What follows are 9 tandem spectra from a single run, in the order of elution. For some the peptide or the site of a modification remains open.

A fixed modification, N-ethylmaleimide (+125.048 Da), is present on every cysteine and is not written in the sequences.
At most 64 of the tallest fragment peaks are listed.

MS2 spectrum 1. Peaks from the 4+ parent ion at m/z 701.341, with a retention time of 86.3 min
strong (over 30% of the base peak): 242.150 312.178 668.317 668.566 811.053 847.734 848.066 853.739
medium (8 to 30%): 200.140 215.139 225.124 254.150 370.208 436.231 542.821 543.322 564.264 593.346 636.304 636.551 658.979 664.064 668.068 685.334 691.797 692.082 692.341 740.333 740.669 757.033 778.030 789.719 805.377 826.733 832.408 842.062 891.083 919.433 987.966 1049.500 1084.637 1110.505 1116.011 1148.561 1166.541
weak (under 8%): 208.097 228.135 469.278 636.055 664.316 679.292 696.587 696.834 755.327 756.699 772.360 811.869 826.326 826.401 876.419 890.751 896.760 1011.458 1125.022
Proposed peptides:
* LQQVLDEHSKLQNAQELM(+15.99)DHDHR with an M+2 precursor [0.99]
Bond coverage: 12 of 22
Annotated peaks: 312.18 [y2]; 242.15 [b2]; 853.74 [y21+++]; 811.05 [y20+++]; 778.03 [y19+++]; 225.12 [b2-NH3]; 370.21 [b3]; 740.67 [y18+++ iso1]; 1166.54 [y19++]; 564.26 [y4]; 919.43 [y15++]; 740.33 [y18+++]; 658.98 [y16+++]; 987.97 [y16++]; 679.29 [y5]; 755.33 [y12++]; 696.83 [p-NH3++++ iso1]; 469.28 [b4]; 696.59 [p-NH3++++]; 826.33 [y6]; 811.87 [y13++]

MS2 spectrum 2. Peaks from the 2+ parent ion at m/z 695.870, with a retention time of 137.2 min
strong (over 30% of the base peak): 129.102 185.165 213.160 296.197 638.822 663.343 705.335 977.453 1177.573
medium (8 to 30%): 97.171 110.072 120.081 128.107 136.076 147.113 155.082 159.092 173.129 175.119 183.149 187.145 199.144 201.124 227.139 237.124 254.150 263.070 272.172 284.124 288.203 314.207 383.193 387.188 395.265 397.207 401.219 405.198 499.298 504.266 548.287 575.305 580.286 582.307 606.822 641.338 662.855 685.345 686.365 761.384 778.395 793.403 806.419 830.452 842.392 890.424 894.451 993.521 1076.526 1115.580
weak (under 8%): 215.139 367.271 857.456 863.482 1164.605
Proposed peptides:
* VLTVSEWAVEEK with an M+1 precursor [0.99]
Bond coverage: 9 of 11
Annotated peaks: 185.17 [a2]; 213.16 [b2]; 977.45 [y8]; 1177.57 [y10]; 129.10 [y1-H2O]; 296.20 [b3-H2O]; 159.09 [Imm-W]; 1076.53 [y9]; 314.21 [b3]; 761.38 [y6]; 147.11 [y1]; 580.29 [y10-H2O++]; 686.37 [p-H2O++]; 890.42 [y7]; 575.31 [y5]; 504.27 [y4]; 395.27 [b4-H2O]; 387.19 [y3-H2O]; 405.20 [y3]

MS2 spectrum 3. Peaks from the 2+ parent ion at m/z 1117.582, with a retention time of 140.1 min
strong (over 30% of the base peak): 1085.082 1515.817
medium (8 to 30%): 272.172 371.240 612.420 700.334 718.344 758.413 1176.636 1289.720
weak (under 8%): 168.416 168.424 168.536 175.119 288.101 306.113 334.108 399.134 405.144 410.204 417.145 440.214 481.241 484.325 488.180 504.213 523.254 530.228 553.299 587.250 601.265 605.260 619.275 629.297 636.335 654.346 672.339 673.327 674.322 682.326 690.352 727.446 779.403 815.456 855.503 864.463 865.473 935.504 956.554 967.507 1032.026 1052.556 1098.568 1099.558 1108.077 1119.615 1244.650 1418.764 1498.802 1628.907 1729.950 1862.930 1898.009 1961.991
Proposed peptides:
* VAEGM(+15.99)TLPELGYTQDKIVPR with an M+1 precursor [0.99]
Bond coverage: 17 of 19
Annotated peaks: 1515.82 [y13]; 1085.08 [p-CH4SO++]; 272.17 [y2]; 1176.64 [y10]; 700.33 [b7-H2O]; 612.42 [y5]; 718.34 [b7]; 371.24 [y3]; 1289.72 [y11]; 758.41 [y13++]; 1108.08 [p-H2O++]; 587.25 [b6-H2O]; 1628.91 [y14]; 175.12 [y1]; 1729.95 [y15]; 967.51 [y17++]; 956.55 [y8]; 690.35 [a7]; 605.26 [b6]; 1961.99 [b18]; 1032.03 [y18++]; 654.35 [b7-CH4SO]; 865.47 [y15++]; 1119.62 [y9]; 484.33 [y4]; 405.14 [internal-AEGM(+15.99)]; 1862.93 [b17]; 504.21 [b5]; 1498.80 [y13-NH3]; 935.50 [y17-CH4SO++]; 334.11 [internal-EGM(+15.99)]; 855.50 [y7]; 727.45 [y6]; 1418.76 [y12]; 440.21 [b5-CH4SO]; 306.11 [internal-GM(+15.99)T]; 288.10 [internal-GM(+15.99)T-H2O]

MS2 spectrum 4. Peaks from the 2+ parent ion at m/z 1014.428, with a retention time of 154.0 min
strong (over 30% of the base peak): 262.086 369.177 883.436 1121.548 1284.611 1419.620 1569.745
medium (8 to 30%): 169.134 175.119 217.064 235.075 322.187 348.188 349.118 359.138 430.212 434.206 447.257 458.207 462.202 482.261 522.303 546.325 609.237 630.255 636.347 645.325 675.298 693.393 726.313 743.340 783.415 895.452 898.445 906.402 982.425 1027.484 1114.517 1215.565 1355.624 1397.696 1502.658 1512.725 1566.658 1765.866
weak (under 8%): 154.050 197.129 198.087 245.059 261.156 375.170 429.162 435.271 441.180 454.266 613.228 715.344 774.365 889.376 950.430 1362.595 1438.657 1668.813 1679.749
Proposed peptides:
* SM(+15.99)NIMGM(+31.99)TSEDFNSIFR [0.80]
* SM(+15.99)NIM(+31.99)GMTSEDFNSIFR [0.10]
The fragments leave the site open.
Annotated peaks (first sequence): 349.12 [b3]; 1215.57 [y10]; 235.08 [b2]; 1566.66 [y13]; 1114.52 [y9]; 322.19 [y2]; 462.20 [b4]; 217.06 [b2-H2O]; 434.21 [a4]; 783.42 [y6]; 898.45 [y7]; 175.12 [y1]; 522.30 [y4]; 636.35 [y5]; 1027.48 [y8]; 982.43 [p-CH4SO++]; 375.17 [internal-M(+15.99)NI]; 435.27 [y3]; 1679.75 [y14]

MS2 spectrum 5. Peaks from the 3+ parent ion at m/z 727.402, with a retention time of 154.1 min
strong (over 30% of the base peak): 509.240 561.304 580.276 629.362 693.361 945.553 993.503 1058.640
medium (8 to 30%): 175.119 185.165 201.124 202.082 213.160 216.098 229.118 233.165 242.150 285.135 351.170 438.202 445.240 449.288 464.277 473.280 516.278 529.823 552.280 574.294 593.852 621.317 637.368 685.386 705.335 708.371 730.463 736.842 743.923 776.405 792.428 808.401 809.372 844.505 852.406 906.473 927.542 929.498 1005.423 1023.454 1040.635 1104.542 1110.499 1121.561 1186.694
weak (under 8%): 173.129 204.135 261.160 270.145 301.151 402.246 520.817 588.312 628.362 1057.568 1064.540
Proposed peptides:
* VIVHPALNTLQSNVLAASM(+15.99)GK with an M+1 precursor [0.99]
Bond coverage: 15 of 20
Annotated peaks: 693.36 [y7]; 580.28 [y6]; 945.55 [b9]; 993.50 [y10]; 629.36 [y7-CH4SO]; 1058.64 [b10]; 509.24 [y5]; 743.92 [b14++]; 927.54 [b9-H2O]; 844.51 [b8]; 1121.56 [y11]; 473.28 [b9++]; 438.20 [y4]; 516.28 [y6-CH4SO]; 242.15 [internal-LQ]; 792.43 [y8]; 449.29 [b4]; 185.17 [a2]; 464.28 [b9-H2O++]; 202.08 [internal-SN]; 1186.69 [b11]; 730.46 [b7]; 213.16 [b2]; 906.47 [y9]; 1040.64 [b10-H2O]; 1104.54 [y11-NH3]; 351.17 [y3]; 529.82 [b10++]; 445.24 [y5-CH4SO]; 685.39 [b13-H2O++]; 216.10 [internal-NT]; 593.85 [b11++]; 637.37 [b12++]; 552.28 [y11-H2O++]; 1057.57 [y11-CH4SO]; 204.14 [y2]; 628.36 [b12-H2O++]; 301.15 [internal-SNV]; 520.82 [b10-H2O++]

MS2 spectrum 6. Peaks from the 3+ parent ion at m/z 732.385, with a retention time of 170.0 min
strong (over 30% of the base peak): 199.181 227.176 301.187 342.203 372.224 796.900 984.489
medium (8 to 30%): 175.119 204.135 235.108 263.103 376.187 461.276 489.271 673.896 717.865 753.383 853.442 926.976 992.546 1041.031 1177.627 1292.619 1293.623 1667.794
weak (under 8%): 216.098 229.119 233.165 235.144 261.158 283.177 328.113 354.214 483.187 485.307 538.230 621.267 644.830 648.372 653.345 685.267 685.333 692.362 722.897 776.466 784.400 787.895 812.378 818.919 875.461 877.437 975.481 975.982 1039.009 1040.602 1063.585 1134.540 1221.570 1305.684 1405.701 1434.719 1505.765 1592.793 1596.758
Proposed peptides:
* ILDFISAEQNATDKYIAPGK with an M+1 precursor [0.99]
Bond coverage: 17 of 19
Annotated peaks: 301.19 [y3]; 199.18 [a2]; 796.90 [y15++]; 984.49 [y18++]; 342.20 [b3]; 372.22 [y4]; 227.18 [b2]; 853.44 [y16++]; 376.19 [internal-LDF]; 461.28 [a4]; 926.98 [y17++]; 489.27 [b4]; 263.10 [internal-DF]; 753.38 [y14++]; 1041.03 [y19++]; 717.87 [y13++]; 1177.63 [y11]; 235.11 [internal-DF-CO]; 992.55 [y9]; 204.14 [y2]; 776.47 [y7]; 1592.79 [y15]; 1063.59 [y10]; 233.17 [internal-FI-CO]; 1434.72 [y13]; 975.98 [y18-NH3++]; 1305.68 [y12]; 653.35 [y12++]; 485.31 [y5]; 283.18 [y3-H2O]; 648.37 [y6]; 229.12 [internal-LD]; 975.48 [y18-H2O++]; 644.83 [y12-NH3++]; 787.90 [y15-H2O++]; 1505.77 [y14]; 261.16 [internal-FI]; 354.21 [y4-H2O]

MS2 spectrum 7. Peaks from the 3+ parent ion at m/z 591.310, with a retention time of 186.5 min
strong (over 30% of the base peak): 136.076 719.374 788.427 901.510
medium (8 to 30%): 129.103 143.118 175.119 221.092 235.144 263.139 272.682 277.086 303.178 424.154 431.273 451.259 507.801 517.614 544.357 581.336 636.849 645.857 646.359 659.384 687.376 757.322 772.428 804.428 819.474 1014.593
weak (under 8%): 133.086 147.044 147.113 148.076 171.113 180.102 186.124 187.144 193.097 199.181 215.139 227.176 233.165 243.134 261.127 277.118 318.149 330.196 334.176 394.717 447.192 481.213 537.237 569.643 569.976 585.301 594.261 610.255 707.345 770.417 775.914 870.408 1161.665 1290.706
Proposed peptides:
* YGIM(+15.99)EFILEDIKQR with an M+1 precursor [0.99]
Bond coverage: 13 of 13
Annotated peaks: 136.08 [Imm-Y]; 901.51 [y7]; 719.37 [y11++]; 788.43 [y6]; 659.38 [y5]; 804.43 [y13++]; 431.27 [y3]; 1014.59 [y8]; 175.12 [y1]; 581.34 [y9++]; 221.09 [b2]; 272.68 [y4++]; 544.36 [y4]; 687.38 [y11-CH4SO++]; 772.43 [y13-CH4SO++]; 424.15 [internal-M(+15.99)EF]; 277.09 [internal-M(+15.99)E]; 143.12 [internal-GI-CO]; 451.26 [y7++]; 646.36 [y10++ iso1]; 303.18 [y2]; 517.61 [y12+++]; 645.86 [y10++]; 757.32 [b6]; 636.85 [y10-H2O++]; 507.80 [y8++]; 1161.67 [y9]; 870.41 [b7]; 318.15 [internal-GIM(+15.99)]; 334.18 [b3]; 394.72 [y6++]; 569.98 [p-CH4SO+++ iso1]; 171.11 [internal-GI]; 775.91 [y12++]; 537.24 [internal-IM(+15.99)EF]; 193.10 [a2]; 277.12 [internal-EF]; 243.13 [internal-LE]; 569.64 [p-CH4SO+++]; 481.21 [b4]; 1290.71 [y10]; 199.18 [internal-IL-CO]; 261.13 [internal-IM(+15.99)]; 215.14 [internal-LE-CO]; 585.30 [p-NH3+++]; 330.20 [y5++]; 610.26 [b5]; 227.18 [internal-IL]; 447.19 [internal-GIM(+15.99)E]; 770.42 [y6-H2O]

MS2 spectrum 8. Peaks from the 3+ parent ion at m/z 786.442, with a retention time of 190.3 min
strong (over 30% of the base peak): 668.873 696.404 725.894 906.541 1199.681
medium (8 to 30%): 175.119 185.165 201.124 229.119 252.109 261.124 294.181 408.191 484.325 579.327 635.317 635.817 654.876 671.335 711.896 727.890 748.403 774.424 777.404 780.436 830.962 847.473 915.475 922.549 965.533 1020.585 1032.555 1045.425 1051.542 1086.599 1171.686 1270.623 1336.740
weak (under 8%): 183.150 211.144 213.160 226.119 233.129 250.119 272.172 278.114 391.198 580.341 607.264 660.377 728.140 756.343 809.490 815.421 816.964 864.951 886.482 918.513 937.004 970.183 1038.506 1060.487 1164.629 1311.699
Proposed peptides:
* NYILRPELSLHNPLPDVLPR with an M+1 precursor [0.99]
Bond coverage: 13 of 19
Annotated peaks: 906.54 [y8]; 725.89 [b12++]; 696.40 [y6]; 1199.68 [b10]; 668.87 [b11++]; 1020.59 [y9]; 484.33 [y4]; 780.44 [p-NH3+++]; 830.96 [b14++]; 201.12 [internal-LS]; 774.42 [b13++]; 1171.69 [a10]; 175.12 [y1]; 252.11 [internal-HN]; 185.17 [internal-VL-CO]; 579.33 [y10++]; 1086.60 [b9]; 1336.74 [b11]; 250.12 [a2]; 183.15 [internal-PL-CO]; 937.00 [b16++]; 278.11 [b2]; 660.38 [b5]; 809.49 [y7]; 391.20 [b3]; 211.14 [internal-PL]; 272.17 [y2]; 213.16 [internal-VL]; 886.48 [b7]; 918.51 [y16-NH3++]

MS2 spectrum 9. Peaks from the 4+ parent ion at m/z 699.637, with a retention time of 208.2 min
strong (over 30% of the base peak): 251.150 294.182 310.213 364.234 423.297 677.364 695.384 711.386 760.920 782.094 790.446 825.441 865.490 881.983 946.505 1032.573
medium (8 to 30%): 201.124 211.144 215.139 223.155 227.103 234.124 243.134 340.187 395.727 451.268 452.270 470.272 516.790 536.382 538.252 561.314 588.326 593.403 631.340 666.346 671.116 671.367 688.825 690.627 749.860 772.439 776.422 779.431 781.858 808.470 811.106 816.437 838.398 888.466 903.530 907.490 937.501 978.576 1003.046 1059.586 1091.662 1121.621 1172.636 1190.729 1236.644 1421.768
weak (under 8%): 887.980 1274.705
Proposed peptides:
* LHLSPELLELEVGKDTLQIKDEFK with an M+1 precursor [0.99]
Bond coverage: 19 of 23
Annotated peaks: 251.15 [b2]; 790.45 [b7]; 782.09 [y20+++]; 825.44 [y14++]; 946.51 [y16++]; 881.98 [y15++]; 711.39 [y12++]; 760.92 [y13++]; 1032.57 [b9]; 677.36 [b6]; 364.23 [b3]; 294.18 [y2]; 671.37 [y23++++ iso1]; 671.12 [y23++++]; 243.13 [internal-EL]; 1003.05 [y17++]; 903.53 [b8]; 666.35 [y5]; 816.44 [y14-H2O++]; 811.11 [y21+++]; 223.16 [a2]; 937.50 [y16-H2O++]; 452.27 [b8++]; 538.25 [y4]; 1172.64 [y20++]; 779.43 [y6]; 227.10 [internal-PE]; 1059.59 [y18++]; 395.73 [b7++]; 907.49 [y7]; 588.33 [y15+++]; 215.14 [internal-TL]; 451.27 [b4]; 201.12 [internal-LS]; 1236.64 [y10]; 516.79 [b9++]; 561.31 [y9++]; 340.19 [internal-PEL]; 1121.62 [y9]; 1421.77 [y12]; 772.44 [b7-H2O]; 631.34 [y16+++]; 887.98 [b16++]; 1274.71 [b11]

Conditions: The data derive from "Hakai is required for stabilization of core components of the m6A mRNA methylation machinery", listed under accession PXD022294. Sample: Drosophila melanogaster. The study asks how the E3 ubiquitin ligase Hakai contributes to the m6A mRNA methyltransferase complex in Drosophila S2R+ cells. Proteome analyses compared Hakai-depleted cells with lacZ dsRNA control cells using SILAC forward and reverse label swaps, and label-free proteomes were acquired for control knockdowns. Conditions of this sample: strain: S2R+; material: cells; genotype: control knockdown (lacZ dsRNA). Protease: trypsin. Instrument: Q Exactive Plus; fragmentation: HCD.